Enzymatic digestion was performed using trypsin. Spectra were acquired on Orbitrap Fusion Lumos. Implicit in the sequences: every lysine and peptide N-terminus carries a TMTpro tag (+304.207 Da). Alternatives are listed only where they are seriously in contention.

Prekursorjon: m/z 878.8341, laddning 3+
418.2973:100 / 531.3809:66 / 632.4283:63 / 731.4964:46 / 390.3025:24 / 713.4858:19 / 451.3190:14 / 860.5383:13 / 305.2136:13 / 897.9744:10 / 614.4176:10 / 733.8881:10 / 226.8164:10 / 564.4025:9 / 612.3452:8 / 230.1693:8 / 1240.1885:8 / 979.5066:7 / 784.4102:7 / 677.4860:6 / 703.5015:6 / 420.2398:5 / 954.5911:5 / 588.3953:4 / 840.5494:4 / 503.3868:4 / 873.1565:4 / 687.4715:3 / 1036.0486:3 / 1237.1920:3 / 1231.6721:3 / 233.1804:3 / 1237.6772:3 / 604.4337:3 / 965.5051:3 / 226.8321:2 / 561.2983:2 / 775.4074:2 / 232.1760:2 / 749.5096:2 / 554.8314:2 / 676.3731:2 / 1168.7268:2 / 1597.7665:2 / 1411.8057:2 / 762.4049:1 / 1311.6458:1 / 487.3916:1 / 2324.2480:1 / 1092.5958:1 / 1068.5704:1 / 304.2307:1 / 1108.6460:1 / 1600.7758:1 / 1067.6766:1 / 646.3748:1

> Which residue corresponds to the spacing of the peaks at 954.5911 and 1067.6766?
Between the peaks lies a gap of 113.0855, matching leucine or isoleucine (L/I), for which the residue mass is 113.0841.

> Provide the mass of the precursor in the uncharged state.
Result 2633.480 Da; calc: (m/z − 1.00728) × 3.

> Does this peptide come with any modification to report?
No, none.

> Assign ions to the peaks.
y1 +K: 451.32
y2 +I: 564.40
y3 +L: 677.49
y4 +Y: 840.55
y5 +N: 954.59
y6 +L: 1067.68
y7 +T: 1168.73
y9 +QD: 1411.81
b1 +D: 420.24
b4++ +QKQ: 554.83
b5++ +D: 612.35
b6++ +Q: 676.37
b7++ +D: 733.89
b8++ +T: 784.41
b10++ +LN: 897.97
b11++ +Y: 979.51
b12++ +L: 1036.05
b13++ +I: 1092.60
b8-H2O++: 775.41
parent-NH3+++: 873.16
whole tag: 305.21

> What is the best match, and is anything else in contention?
DQKQDQDTLNYLIK
Certainty: firm

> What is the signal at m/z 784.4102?
m/z 784.4102 is due to b8++, that is, the first 8 residues (DQKQDQDT), charge 2+.

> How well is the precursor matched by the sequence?
Computed m/z 878.8355, giving -1.6 ppm error.

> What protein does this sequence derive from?
Putative integral membrane protein containing HD domain (Bd2421, Q6MKH2), residues 199 to 212.

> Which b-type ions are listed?
b1, b4, b5, b6, b7, b8, b10, b11, b12 and b13.